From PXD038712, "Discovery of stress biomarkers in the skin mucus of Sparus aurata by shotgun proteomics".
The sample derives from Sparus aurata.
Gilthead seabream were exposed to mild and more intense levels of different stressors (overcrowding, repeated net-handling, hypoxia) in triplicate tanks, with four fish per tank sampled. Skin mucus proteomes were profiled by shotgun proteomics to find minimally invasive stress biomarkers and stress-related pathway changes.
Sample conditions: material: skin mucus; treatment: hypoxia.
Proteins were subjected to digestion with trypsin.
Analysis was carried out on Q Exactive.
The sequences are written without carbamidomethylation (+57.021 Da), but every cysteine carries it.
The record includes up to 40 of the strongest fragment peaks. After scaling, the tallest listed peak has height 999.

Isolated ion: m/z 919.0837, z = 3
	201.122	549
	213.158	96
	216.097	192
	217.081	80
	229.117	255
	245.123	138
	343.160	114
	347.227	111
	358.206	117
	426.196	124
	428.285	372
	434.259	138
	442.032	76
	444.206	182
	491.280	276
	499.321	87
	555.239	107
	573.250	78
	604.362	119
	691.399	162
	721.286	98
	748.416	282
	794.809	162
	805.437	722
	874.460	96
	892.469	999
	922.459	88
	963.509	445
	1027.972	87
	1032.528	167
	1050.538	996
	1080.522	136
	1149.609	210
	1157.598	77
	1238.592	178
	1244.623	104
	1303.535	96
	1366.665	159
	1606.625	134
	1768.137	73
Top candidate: DLNTEQEDDKDSSEVSASGGSLGSSLK [0.99]
PTMs: none
Chemical formula: C109H179N31O52
Share of listed intensity explained: 79%
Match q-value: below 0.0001
From protein: Protein phosphatase 4, regulatory subunit 2b (ppp4r2b, A0A671XH26)
Residues: 200-226
Taxon: Sparus aurata
Precursor neutral mass: 2754.229 Da
Order taken from the database: D1-L2, E7-D11, S12-E14, S25-K27
Explained peaks:
892.47  y10
1050.54  y12
805.44  y9
201.12  a2
963.51  y11
748.42  y8
491.28  y5
229.12  b2
1149.61  y13
216.10  int(NT)
444.21  b4
1032.53  y12-H2O
691.40  y7
794.81  b14-H2O++
434.26  y4
1606.63  b14
426.20  b4-H2O
604.36  y6
343.16  b3
347.23  y3
555.24  b5-H2O
874.46  y10-H2O
1303.54  b11
1027.97  y21++
217.08  int(SE)
573.25  b5